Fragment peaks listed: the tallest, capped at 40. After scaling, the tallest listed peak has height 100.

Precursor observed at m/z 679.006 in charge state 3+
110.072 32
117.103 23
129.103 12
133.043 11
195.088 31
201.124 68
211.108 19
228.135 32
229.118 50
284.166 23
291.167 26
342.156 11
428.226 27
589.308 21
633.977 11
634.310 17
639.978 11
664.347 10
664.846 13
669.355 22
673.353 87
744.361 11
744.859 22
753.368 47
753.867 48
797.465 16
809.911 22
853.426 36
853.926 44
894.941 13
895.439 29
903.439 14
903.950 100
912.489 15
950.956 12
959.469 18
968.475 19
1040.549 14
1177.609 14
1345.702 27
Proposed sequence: VQ(+0.98)TSLC(+57.02)PAHQDKLQHGSK
Posterior probability: 95%
Backbone bonds with an ion: 12 of 17
From protein: Semenogelin-1 (SEMG1, P04279)
Stretches of unproven order: P7-A8, K12-Q14, G16-K18
Fragment ions:
110.072	imm(H)
129.103	y1-H2O
133.043	imm(C(cam))
195.088	internal-HG
201.124	a2
211.108	b2-H2O
229.118	b2
291.167	y3
428.226	y4
589.308	y10 2+
664.347	y12-H2O 2+
664.846	y12-NH3 2+
673.353	y12 2+
744.361	y13-H2O 2+
744.859	y13-NH3 2+
753.368	y13 2+
753.867	y13 2+ iso1
797.465	y7
809.911	y14 2+
853.426	y15 2+
853.926	y15 2+ iso1
894.941	y16-H2O 2+
895.439	y16-NH3 2+
903.950	y16 2+
912.489	y8
959.469	y17-H2O 2+
968.475	y17 2+
1040.549	y9
1177.609	y10
1345.702	y12

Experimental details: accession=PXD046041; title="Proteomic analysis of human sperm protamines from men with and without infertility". Organism(s): Homo sapiens. Recorded for this sample: material: sperm; extract: acid-extracted protamines, gel bands of protamine 1 and 2. The sample was digested using trypsin. Instrument of acquisition: Orbitrap Fusion Lumos.